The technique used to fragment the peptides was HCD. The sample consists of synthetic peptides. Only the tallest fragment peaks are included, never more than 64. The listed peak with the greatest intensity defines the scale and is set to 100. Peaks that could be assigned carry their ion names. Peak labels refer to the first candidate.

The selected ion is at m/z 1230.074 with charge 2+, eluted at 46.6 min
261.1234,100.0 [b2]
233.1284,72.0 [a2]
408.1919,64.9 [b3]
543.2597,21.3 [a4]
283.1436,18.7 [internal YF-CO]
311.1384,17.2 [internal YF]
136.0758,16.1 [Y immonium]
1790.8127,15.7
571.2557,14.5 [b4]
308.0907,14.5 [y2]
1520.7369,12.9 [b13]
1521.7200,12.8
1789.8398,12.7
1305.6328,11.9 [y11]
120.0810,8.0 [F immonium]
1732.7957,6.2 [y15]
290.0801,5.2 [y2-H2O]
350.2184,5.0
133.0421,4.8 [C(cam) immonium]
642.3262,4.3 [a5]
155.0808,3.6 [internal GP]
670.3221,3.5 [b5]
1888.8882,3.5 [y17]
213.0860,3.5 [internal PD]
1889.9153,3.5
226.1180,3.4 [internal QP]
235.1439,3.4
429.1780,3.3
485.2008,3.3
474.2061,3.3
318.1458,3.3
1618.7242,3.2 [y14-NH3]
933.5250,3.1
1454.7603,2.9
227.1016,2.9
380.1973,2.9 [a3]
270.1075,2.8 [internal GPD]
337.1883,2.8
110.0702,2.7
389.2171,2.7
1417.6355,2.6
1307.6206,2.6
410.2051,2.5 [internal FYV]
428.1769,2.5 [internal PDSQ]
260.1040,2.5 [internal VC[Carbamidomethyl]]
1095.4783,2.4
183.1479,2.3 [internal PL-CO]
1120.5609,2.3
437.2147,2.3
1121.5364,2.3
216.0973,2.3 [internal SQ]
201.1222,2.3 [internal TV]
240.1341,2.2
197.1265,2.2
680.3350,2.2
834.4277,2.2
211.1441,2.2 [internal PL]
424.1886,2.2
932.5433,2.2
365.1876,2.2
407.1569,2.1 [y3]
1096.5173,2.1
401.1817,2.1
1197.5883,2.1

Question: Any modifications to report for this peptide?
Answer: Yes, it carries carbamidomethylation on C15 and carbamidomethylation on C20.

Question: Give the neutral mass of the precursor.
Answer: 2458.133 Da, which is the difference m/z − 1.00728 multiplied by 2.

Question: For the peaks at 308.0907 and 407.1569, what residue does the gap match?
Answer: The step is 99.0662; valine (V) has residue mass 99.0684 and matches it.

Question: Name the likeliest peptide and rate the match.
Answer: PYFYVGPDSQPLRIC[Carbamidomethyl]TGTVC[Carbamidomethyl]E (secure)

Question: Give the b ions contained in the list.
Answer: b2, b3, b4, b5 and b13.

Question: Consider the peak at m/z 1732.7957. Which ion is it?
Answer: It is y15 at m/z 1732.7957: the last 15 residues (PDSQPLRICTGTVCE), charge 1+.

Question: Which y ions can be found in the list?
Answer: y2, y3, y11, y15 and y17.

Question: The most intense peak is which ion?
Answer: The signal at m/z 261.1234 is annotated b2: the first 2 residues (PY), charge 1+.